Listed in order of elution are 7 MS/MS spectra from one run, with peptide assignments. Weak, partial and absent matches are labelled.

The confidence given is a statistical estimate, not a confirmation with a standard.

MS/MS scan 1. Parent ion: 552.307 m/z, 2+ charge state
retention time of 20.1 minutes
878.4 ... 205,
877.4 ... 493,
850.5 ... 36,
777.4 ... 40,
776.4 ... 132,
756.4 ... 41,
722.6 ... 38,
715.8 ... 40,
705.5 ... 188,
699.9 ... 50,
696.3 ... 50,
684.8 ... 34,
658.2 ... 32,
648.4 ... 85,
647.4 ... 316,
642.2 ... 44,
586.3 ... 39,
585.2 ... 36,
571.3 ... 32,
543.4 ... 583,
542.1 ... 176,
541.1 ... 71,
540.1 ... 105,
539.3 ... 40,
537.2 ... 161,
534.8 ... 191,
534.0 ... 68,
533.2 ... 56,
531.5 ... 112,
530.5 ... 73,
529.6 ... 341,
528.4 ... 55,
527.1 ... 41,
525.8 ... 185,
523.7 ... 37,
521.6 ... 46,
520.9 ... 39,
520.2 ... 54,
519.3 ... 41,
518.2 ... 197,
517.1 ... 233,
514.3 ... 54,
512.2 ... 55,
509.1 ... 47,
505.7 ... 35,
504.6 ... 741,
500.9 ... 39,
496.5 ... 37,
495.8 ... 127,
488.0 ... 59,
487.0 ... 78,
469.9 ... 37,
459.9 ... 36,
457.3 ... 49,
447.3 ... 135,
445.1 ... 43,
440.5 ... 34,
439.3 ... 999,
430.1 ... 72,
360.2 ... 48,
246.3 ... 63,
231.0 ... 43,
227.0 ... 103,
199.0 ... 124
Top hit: LITEEASK[Carbamidomethyl]R [medium, 75%]
Observed mass: 1102.599 Da
Ion assignments: 439.3: y7^2 or b4-H2O | 543.4: parent-H2O^2 | 877.4: y7 | 647.4: y5 | 878.4: y7+i | 518.2: y4 | 447.3: y3 | 776.4: y6 | 495.8: y8^2 | 199.0: a2 | 227.0: b2 | 648.4: y5+i | 457.3: b4 | 360.2: y2 | 519.3: y4+i | 777.4: y6+i | 586.3: b5

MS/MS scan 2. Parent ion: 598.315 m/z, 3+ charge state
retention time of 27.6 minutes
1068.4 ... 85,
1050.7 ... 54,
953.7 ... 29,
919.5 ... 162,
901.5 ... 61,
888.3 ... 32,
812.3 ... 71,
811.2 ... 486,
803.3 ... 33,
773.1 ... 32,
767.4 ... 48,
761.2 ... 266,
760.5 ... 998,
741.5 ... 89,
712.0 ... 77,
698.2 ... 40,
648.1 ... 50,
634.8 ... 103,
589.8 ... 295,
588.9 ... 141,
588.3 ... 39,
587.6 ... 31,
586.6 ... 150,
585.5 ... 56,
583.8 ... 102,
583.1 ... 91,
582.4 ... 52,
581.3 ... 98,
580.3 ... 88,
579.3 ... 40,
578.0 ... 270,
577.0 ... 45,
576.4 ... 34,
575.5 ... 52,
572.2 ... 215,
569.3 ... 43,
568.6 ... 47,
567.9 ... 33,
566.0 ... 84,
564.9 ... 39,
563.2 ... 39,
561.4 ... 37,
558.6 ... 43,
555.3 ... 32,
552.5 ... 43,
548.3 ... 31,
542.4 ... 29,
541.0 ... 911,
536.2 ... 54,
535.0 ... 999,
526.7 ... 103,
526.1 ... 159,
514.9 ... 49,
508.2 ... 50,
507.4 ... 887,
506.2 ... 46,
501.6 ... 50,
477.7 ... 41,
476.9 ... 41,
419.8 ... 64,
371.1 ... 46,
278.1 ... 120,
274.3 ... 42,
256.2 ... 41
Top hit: TATPQQAQEVHEK[Carbamidomethyl]LR [very low, 35%] or TATPQQAQEVH[Carbamidomethyl]EKLR [very low, 20%] or TATPQQAQEVHE[Carbamidomethyl]KLR [very low, 10%]
The site of the modification is ambiguous.
Observed mass: 1791.923 Da
Ion assignments (first sequence): 760.5: y12^2 | 541.0: y13^3 | 507.4: y12^3 | 811.2: y13^2 | 583.8: y9^2 | 712.0: y11^2 | 371.1: b4 | 274.3: b3 | 698.2: b7 | 548.3: y8^2

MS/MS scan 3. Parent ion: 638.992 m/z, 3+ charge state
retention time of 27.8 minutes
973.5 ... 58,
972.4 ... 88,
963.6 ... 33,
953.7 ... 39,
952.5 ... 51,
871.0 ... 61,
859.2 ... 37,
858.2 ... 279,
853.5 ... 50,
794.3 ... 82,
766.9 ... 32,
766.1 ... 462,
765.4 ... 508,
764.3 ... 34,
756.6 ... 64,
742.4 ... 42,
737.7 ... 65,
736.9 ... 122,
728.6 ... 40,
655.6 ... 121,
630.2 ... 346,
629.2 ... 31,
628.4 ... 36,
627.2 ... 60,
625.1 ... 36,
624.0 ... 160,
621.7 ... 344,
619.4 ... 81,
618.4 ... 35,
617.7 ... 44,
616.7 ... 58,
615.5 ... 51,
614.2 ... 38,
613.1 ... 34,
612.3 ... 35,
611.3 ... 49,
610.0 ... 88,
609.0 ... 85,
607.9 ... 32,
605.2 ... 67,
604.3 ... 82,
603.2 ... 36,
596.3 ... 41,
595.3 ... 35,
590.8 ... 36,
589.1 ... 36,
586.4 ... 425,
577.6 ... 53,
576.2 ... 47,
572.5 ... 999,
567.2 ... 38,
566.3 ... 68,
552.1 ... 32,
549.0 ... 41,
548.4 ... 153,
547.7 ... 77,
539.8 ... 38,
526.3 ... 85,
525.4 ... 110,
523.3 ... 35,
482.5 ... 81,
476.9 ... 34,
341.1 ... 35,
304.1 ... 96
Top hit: SIK[Carbamidomethyl]GYTLPPHC[Carbamidomethyl]SRGER [low, 60%] or [Carbamidomethyl]-SIKGYTLPPHC[Carbamidomethyl]SRGER [very low, 15%]
The site of the modification is ambiguous.
Observed mass: 1913.954 Da
Ion assignments (first sequence): 572.5: y14^3 | 765.4: y13^2 | 858.2: y14^2 | 548.4: y9^2 | 736.9: y12^2 | 655.6: y11^2 | 304.1: y2 | 610.0: y15^3 | 604.3: y5 | 871.0: b15^2 | 764.3: y6

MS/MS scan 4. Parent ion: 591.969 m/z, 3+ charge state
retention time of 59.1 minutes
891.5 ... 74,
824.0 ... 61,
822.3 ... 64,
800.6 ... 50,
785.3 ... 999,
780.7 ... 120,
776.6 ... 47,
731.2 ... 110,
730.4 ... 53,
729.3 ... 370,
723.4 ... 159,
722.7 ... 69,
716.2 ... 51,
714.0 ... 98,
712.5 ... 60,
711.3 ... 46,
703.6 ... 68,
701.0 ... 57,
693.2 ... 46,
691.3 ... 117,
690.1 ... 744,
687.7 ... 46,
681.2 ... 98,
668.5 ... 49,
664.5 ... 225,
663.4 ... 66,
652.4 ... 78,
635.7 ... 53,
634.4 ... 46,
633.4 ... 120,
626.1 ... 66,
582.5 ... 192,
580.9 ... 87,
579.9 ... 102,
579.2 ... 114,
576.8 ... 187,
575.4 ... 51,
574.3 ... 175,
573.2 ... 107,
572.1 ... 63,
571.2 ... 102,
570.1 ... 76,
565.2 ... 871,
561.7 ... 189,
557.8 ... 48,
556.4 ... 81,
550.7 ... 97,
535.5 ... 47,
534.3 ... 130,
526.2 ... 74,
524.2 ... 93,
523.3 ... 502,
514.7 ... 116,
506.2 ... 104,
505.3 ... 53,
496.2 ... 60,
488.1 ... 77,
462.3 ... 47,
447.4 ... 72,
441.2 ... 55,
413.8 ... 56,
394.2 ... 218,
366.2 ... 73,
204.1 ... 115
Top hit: K[Carbamidomethyl]WEDLPPQAQSYVR [very low, 30%] or KWED[Carbamidomethyl]LPPQAQSYVR [very low, 15%] or KWE[Carbamidomethyl]DLPPQAQSYVR [very low, 15%] or [Carbamidomethyl]-KWEDLPPQAQSYVR [very low, 5%]
The site of the modification is ambiguous.
Observed mass: 1772.885 Da
Ion assignments (first sequence): 523.3: y9^2 | 729.3: b5 | 561.7: b9^2 | 723.4: y6 | 506.2: y4-H2O | 579.9: y10^2 | 652.4: y5 | 526.2: b8^2 | 730.4: b5+i | 800.6: b13^2 | 462.3: b7^2 | 711.3: b5-H2O

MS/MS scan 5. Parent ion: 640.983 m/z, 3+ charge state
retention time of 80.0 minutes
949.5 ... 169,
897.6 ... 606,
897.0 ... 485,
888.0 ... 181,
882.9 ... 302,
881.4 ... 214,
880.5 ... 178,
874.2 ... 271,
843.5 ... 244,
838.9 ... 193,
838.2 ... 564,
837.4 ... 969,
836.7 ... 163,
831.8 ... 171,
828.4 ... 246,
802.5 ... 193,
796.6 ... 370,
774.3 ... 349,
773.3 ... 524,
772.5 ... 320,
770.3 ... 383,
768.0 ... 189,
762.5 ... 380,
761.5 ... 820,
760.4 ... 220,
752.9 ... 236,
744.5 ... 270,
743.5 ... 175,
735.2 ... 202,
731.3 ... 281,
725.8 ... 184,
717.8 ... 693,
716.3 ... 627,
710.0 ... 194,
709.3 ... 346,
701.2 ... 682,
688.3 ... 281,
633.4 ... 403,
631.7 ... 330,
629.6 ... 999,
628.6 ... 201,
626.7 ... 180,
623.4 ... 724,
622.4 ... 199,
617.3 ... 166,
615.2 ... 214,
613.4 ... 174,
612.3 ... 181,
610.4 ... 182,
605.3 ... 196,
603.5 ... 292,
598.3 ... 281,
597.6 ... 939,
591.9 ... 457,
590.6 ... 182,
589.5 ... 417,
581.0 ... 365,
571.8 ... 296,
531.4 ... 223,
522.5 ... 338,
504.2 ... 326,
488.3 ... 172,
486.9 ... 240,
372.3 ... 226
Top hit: C[Carbamidomethyl]SELEEELKN[Deamidated]VTNNLK [low, 50%] or C[Carbamidomethyl]SELEEELKNVTNNLK selected as M+1 [very low, 10%]
The extra dalton could be deamidation or an isotope peak.
Observed mass: 1919.927 Da
Ion assignments (first sequence): 837.4: y14^2 | 717.8: b12^2 | 716.3: y12^2 | 773.3: y13^2 | 589.5: y5 | 688.3: y6 | 590.6: y5+i | 888.0: b15^2 | 488.3: y4 | 831.8: b14^2 | 617.3: b10^2

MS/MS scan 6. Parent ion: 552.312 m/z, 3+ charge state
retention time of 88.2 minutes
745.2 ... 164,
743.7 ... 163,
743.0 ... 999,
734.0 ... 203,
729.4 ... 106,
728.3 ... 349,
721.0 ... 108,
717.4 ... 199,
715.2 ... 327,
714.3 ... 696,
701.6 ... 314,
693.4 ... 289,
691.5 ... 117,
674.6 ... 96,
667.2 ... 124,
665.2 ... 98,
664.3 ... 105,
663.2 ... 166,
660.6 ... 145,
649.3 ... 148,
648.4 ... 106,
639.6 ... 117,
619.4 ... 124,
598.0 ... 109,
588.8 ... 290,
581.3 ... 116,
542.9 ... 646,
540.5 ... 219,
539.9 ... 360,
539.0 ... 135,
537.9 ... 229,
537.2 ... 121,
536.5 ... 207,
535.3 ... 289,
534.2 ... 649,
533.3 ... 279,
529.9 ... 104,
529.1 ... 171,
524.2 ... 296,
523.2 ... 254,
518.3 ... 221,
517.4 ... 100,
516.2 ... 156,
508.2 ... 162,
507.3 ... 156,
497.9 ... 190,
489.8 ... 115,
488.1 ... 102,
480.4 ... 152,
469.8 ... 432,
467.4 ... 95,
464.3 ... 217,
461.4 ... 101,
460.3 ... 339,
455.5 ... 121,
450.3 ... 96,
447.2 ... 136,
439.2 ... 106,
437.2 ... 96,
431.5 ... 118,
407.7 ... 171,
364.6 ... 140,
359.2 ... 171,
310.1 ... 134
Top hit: GLVDK[Carbamidomethyl]FPLFTAVYK [low, 40%] or [Carbamidomethyl]-GLVDKFPLFTAVYK [very low, 20%] or GLVD[Carbamidomethyl]KFPLFTAVYK [very low, 15%]
The site of the modification is ambiguous.
Observed mass: 1653.914 Da
Ion assignments (first sequence): 743.0: y12^2 | 469.8: y8^2 | 728.3: y6 | 693.4: y11^2 | 537.9: b9^2 | 464.3: b8^2 | 717.4: b6 | 407.7: b7^2 | 480.4: y4 | 310.1: y2 | 581.3: y5 | 729.4: y6+i

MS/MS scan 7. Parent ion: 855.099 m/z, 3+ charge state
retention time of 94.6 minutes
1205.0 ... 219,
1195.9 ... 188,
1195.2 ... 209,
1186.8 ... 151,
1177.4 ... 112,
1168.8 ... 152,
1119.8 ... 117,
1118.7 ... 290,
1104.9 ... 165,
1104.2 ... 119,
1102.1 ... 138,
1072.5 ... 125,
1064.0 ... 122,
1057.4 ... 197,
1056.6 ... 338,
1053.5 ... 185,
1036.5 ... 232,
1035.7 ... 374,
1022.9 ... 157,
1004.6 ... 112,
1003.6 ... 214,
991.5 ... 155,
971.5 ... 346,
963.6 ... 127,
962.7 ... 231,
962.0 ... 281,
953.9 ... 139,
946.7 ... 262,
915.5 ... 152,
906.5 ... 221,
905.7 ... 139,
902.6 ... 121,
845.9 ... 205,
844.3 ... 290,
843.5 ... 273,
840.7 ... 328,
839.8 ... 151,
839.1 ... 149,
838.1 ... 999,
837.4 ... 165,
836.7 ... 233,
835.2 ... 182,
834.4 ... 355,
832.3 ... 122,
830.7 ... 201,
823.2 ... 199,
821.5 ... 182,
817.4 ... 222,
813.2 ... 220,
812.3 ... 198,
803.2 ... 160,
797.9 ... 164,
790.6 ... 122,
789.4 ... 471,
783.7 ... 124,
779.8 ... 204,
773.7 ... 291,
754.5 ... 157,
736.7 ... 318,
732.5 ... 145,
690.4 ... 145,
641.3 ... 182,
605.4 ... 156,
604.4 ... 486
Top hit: LNEHFLNTTDFLDTIK[Carbamidomethyl]SNLDR [medium, 70%]
Observed mass: 2562.275 Da
Ion assignments: 604.4: y5 | 789.4: y6 | 1035.7: y17^2 | 971.5: b16-H2O^2 | 736.7: y18^3 | 1118.7: y9 | 962.0: y16^2 | 1003.6: y8 | 1195.2: b20^2 | 641.3: b5 | 797.9: y13^2 | 754.5: b6 | 605.4: y5+i | 1168.8: y19^2 | 905.7: y15^2 | 902.6: y7 | 1104.2: y18^2 | 1119.8: y9+i | 1004.6: y8+i

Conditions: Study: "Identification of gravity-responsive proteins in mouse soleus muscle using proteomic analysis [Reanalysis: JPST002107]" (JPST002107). The sample material stems from Mus musculus. Protein cleavage by trypsin. Precursors were fragmented using CID; instrument: LTQ Orbitrap Elite. MS2 resolution: low (0.5 m/z tolerance).